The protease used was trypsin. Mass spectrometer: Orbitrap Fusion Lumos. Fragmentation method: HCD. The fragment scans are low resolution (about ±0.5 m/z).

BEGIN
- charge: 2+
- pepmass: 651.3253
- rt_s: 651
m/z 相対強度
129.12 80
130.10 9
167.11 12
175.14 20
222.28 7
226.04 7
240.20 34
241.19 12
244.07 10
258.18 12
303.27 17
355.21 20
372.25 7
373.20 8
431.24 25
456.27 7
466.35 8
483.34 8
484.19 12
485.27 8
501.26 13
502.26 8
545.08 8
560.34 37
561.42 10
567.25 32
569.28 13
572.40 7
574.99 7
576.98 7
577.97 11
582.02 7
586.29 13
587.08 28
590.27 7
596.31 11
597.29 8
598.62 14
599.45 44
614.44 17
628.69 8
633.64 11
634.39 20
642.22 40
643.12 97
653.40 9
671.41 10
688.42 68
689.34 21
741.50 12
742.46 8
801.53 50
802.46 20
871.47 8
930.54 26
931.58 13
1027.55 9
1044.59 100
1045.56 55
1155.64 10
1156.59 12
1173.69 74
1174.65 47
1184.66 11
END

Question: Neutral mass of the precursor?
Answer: 1300.636 Da, which is the difference m/z − 1.00728 multiplied by 2.

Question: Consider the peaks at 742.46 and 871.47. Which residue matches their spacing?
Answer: It works out to 129.01, which fits glutamate (E) (residue mass 129.04).

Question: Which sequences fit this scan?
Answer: KENEIQEQQR
P(correct): 99%

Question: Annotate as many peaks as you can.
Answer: y1 at 175.14 | y2 at 303.27 | y3 at 431.24 | y4 at 560.34 | y5 at 688.42 | y6 at 801.53 | y7 at 930.54 | y8 at 1044.59 | y9 at 1173.69 | b2 at 258.18 | b3 at 372.25 | b4 at 501.26 | b5 at 614.44 | b6 at 742.46 | b7 at 871.47 | y5-17 at 671.41 | y8-17 at 1027.55 | y9-18 at 1155.64 | y9-17 at 1156.59 | b2-18 at 240.20 | b3-17 at 355.21 | b4-18 at 483.34 | b4-17 at 484.19 | b5-18 at 596.31 | precursor-18^2+ at 642.22 | y4 isotope at 561.42 | y5 isotope at 689.34 | y6 isotope at 802.46 | y7 isotope at 931.58 | y8 isotope at 1045.56 | y9 isotope at 1174.65

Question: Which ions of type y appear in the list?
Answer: y1, y2, y3, y4, y5, y6, y7, y8 and y9.

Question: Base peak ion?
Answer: The ion observed at m/z 1044.59 is y8. It represents the last 8 residues (NEIQEQQR), charge 1+.